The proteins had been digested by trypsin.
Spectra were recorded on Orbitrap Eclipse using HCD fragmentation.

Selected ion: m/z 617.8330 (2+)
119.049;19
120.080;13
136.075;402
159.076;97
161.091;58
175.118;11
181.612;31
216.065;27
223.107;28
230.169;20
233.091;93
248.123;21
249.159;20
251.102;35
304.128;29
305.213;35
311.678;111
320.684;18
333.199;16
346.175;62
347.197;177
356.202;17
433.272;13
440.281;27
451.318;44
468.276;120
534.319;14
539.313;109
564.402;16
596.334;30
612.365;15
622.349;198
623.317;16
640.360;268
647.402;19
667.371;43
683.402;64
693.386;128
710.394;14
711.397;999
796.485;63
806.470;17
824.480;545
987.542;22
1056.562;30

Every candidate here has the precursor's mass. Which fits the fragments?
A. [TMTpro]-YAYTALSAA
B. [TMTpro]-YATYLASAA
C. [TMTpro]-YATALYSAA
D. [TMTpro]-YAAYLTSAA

Candidate C.

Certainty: 99%
Interpreted peaks: immonium Y 136.08, SA internal 159.08, y2+ 161.09, YS-CO internal 223.11, YS-H2O internal 233.09, y3+ 248.12, YS internal 251.10, intact tag 305.21, a1+ 440.28, b1+ 468.28, b2+ 539.31, a3+ 612.37, b3-H2O+ 622.35, b3+ 640.36, a4+ 683.40, b4-H2O+ 693.39, b4+ 711.40, a5+ 796.49, b5-H2O+ 806.47, b5+ 824.48, b6+ 987.54, b7-H2O+ 1056.56